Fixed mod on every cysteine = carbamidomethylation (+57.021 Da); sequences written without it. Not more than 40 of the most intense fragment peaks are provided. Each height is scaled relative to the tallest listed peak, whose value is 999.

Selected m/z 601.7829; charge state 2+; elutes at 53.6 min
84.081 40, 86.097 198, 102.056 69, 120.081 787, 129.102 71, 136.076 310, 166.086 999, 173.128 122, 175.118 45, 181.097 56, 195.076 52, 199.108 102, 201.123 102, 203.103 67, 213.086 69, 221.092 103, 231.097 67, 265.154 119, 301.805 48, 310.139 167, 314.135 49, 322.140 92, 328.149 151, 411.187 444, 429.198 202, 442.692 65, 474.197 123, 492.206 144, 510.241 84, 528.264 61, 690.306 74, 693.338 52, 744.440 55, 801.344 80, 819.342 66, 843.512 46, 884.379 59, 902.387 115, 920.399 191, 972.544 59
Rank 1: YGTSTPTETVF
Chance of being right: 99%
Calculated mass: 1201.5503 Da
Precursor error: +0.8 ppm
Share of listed intensity explained: 70%
Bond coverage: 4 of 10
Taxon: Sordaria macrospora
Measured neutral mass: 1201.551 Da
Specificity: one end was not made by the enzyme
Peak annotations: 102.056 (immonium E); 120.081 (immonium F); 136.076 (immonium Y); 166.086 (y1); 173.128 (TV-CO internal); 181.097 (TP-H2O internal); 199.108 (TP internal); 201.123 (TV internal); 203.103 (TE-CO internal); 213.086 (TE-H2O internal); 221.092 (b2); 231.097 (TE internal); 265.154 (y2); 310.139 (PTE-H2O internal); 322.140 (b3); 328.149 (PTE internal); 429.198 (TPTE internal); 492.206 (b5-H2O); 528.264 (PTETV internal); 690.306 (b7-H2O); 920.399 (b9-H2O)

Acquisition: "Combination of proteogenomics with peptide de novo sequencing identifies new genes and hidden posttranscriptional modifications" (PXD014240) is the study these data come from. The sample comes from Sordaria macrospora. Sample details: strain: R19027 (wild type); genotype: wild type; genome: PRJNA391581; material: mycelium; time: 7 days; medium: BMM liquid medium; method: trypsin digestion, pH 8. Digestion enzyme: trypsin.